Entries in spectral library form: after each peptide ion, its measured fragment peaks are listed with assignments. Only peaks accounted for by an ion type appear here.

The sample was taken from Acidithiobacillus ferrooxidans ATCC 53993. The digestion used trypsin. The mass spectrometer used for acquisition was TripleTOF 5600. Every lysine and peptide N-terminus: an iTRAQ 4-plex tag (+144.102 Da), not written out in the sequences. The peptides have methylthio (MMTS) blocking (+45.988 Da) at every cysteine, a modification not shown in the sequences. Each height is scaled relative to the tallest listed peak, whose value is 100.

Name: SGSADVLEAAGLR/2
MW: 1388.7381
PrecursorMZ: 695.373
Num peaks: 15
145.109 24 intact tag
175.122 29 y1
358.189 30 b3-H2O
376.196 22 b3
429.227 28 b4-H2O
487.290 43 y5
562.258 100 b5
616.330 39 y6
661.328 80 b6
729.429 50 y7
828.497 96 y8
903.468 29 b8
943.504 35 y9
1014.547 35 y10
1158.615 66 y12
Reliability: 99%

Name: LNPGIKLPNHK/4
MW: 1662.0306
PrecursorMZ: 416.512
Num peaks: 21
110.072 46 immonium H
145.111 61 intact tag
230.200 17 a1
258.195 25 b1
291.216 100 y1
358.295 10 int. IK-CO
372.236 71 b2
386.289 13 int. IK
410.263 7 y2-H2O
428.274 10 y2
443.308 21 int. GIK
509.284 10 b4-NH3
525.287 13 y3-NH3
526.307 50 b4
540.360 36 int. PGIK
542.307 10 y3
622.344 24 y4-NH3
639.365 27 y4
653.443 9 int. PGIKL
752.457 6 y5
911.587 32 b6
Reliability: 99%